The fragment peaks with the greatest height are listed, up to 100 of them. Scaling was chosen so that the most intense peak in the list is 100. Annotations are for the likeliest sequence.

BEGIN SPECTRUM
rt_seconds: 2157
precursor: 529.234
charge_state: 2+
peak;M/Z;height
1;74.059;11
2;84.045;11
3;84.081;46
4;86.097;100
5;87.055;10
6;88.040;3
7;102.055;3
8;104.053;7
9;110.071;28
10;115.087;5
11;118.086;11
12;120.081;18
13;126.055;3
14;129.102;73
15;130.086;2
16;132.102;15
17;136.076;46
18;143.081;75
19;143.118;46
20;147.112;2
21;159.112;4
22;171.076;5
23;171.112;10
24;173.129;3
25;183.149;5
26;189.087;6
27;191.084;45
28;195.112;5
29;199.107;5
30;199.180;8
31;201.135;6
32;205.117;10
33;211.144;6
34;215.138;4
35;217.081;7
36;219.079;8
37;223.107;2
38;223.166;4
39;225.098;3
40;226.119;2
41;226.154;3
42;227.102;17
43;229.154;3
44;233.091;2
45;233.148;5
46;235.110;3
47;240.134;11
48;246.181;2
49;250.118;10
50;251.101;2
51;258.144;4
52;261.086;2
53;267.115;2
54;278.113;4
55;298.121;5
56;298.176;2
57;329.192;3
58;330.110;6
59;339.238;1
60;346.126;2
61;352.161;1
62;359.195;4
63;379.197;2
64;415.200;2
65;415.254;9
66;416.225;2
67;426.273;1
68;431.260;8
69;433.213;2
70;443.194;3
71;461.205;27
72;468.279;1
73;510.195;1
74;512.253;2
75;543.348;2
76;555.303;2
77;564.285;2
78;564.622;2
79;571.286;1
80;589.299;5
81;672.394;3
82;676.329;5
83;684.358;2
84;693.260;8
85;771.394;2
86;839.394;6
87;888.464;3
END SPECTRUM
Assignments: 132.102 [y1 +L]; 235.110 [y2 +C]; 461.205 [y4 +PE]; 589.299 [y5 +K]; 676.329 [y6 +S]; 839.394 [y7 +Y]; 219.079 [b2 +SM]; 443.194 [y4-18]; 571.286 [y5-18]; 191.084 [a2]; 330.110 [int. PEC]; 379.197 [int. YSK]; 84.045 [imm E-18]; 84.081 [imm K-17]; 86.097 [imm L/I]; 102.055 [imm E]; 104.053 [imm M]; 136.076 [imm Y]
Plausible peptides:
* SMYSKPECL	90%
Modifications: none
Molecular formula: C45H72N10O15S2
Bond coverage: 6 of 8
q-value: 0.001
Source protein: Arf-GAP with SH3 domain, ANK repeat and PH domain-containing protein 1 (ASAP1, Q9ULH1)
Organism: Homo sapiens
Observed mass: 1056.453 Da
Order not fixed by the main ion series: S1-M2, P6-E7

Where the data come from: The sample originates from Homo sapiens. Prep note: protease digestion skipped. These spectra were measured on Q Exactive.